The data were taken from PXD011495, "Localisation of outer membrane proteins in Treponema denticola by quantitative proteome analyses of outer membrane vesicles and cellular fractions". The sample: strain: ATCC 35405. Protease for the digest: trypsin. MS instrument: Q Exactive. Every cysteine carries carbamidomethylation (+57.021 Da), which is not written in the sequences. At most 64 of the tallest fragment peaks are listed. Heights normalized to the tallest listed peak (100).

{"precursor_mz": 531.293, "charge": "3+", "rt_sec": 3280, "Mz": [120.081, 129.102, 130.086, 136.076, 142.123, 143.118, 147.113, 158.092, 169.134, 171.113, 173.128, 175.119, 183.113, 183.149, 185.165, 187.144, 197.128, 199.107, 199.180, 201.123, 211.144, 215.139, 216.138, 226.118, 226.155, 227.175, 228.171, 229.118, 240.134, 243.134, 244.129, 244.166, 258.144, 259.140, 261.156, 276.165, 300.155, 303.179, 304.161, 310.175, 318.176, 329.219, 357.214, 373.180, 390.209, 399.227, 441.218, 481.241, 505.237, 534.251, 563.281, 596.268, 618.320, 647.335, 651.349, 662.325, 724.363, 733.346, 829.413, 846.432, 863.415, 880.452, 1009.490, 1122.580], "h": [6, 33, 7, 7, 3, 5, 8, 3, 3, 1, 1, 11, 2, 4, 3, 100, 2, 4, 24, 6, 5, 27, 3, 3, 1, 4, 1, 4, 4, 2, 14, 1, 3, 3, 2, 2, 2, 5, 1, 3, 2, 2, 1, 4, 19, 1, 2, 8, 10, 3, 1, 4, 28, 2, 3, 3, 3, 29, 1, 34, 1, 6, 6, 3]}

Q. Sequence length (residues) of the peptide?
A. Peptide length = 15 residues.

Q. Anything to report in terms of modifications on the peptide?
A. No modifications to list.

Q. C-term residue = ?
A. It is lysine (K).

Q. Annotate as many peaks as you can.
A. y1-H2O 129.102 | y1-NH3 130.086 | immonium Y 136.076 | y1 147.113 | a2 199.180 | b2 227.175 | y2-NH3 244.129 | y2 261.156 | y3 318.176 | y4 481.241 | y5 596.268 | y6 724.363 | y8 880.452 | y9 1009.490 | y10 1122.580

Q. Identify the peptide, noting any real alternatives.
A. IISGVIEGVKDYGNK
Probability correct: 0.99
Likely interfering peptide: TLLDIDNTR (2+), giving y1 175.119 | b2 215.139 | y2 276.165 | y3 390.209 | y4 505.237 | y5 618.320 | y6 733.346 | y7 846.432